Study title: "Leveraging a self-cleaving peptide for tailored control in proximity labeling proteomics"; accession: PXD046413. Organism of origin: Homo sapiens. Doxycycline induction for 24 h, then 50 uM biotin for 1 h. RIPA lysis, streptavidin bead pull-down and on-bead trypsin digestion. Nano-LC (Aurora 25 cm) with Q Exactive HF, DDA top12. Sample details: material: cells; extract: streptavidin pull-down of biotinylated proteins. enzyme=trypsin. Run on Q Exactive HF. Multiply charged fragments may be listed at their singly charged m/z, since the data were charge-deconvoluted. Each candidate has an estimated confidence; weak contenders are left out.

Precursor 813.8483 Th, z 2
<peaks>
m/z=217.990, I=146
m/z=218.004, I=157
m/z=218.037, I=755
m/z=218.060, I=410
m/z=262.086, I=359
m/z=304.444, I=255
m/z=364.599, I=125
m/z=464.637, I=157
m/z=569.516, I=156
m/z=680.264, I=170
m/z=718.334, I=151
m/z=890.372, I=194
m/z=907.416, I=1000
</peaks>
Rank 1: M(+15.99)NESLEPSSSSGSNGK
Reliability: 60%
Fragment matches:
907.416	y10
262.086	b2
890.372	y10-NH3